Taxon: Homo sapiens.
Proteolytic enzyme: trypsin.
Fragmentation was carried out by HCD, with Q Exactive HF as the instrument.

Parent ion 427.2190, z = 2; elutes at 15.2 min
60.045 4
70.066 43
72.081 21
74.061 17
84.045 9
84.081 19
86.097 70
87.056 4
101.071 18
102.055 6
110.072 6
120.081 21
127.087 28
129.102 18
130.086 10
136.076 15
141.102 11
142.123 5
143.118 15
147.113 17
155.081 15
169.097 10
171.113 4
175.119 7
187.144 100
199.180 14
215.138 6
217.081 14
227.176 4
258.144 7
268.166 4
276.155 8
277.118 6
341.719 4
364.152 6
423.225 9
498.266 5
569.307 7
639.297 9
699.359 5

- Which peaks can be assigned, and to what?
  60.045 is immonium S, 74.061 is a1, 84.045 is immonium E-18, 84.081 is immonium K-17, 86.097 is immonium L/I, 102.055 is immonium E, 120.081 is immonium F, 129.102 is y1-18, 130.086 is y1-17, 147.113 is y1, 187.144 is a2, 215.138 is b2, 217.081 is internal-SE, 258.144 is y2-18, 276.155 is y2, 277.118 is internal-EF, 364.152 is internal-SEF, 423.225 is y3, 639.297 is y5

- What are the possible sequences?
  TISEFEK
Estimated confidence: 90%